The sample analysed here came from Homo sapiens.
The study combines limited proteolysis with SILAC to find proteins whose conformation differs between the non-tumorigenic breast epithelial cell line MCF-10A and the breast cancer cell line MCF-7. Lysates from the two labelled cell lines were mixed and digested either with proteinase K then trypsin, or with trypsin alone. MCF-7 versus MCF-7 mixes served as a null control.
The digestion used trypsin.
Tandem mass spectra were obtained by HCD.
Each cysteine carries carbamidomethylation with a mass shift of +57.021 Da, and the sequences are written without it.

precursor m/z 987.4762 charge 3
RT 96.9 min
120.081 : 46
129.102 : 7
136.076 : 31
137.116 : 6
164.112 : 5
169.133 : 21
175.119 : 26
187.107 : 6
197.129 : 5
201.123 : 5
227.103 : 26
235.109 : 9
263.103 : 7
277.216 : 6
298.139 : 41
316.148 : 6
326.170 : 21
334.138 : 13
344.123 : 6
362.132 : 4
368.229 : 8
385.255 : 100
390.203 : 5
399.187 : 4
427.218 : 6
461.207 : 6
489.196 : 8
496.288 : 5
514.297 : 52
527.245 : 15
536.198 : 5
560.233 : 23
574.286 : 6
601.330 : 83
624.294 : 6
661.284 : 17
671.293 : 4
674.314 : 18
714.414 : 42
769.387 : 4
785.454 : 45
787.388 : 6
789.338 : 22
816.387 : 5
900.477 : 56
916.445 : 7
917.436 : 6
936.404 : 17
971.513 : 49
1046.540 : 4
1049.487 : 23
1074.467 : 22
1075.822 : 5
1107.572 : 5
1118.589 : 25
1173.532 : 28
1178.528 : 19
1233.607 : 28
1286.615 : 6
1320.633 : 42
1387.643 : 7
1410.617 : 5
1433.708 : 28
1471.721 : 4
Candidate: FDPEATQFIEYSVLSDFADALSEPLR (confidence 99%)
Modifications: none; Precursor mass error: -2.0 ppm; Intensity explained: 81%; Protein match: Sodium channel protein type 5 subunit alpha (SCN5A, Q14524); Residues: 1801-1826; Taxon: Homo sapiens; Observed mass: 2959.407 Da
Fragment annotation:
175.119 → y1
385.255 → y3
514.297 → y4
601.330 → y5
714.414 → y6
785.454 → y7
900.477 → y8
971.513 → y9
1118.589 → y10
1233.607 → y11
1320.633 → y12
1433.708 → y13
263.103 → b2
489.196 → b4
560.233 → b5
661.284 → b6
789.338 → b7
936.404 → b8
1049.487 → b9
1178.528 → b10
368.229 → y3-17
496.288 → y4-18
1410.617 → b12-18
235.109 → a2
187.107 → int SV
201.123 → int LS
227.103 → int PE
298.139 → int PEA
316.148 → int LSD
334.138 → int DFA
390.203 → int FIE
399.187 → int PEAT
427.218 → int LSEP
527.245 → int PEATQ
674.314 → int PEATQF
120.081 → F immonium
136.076 → Y immonium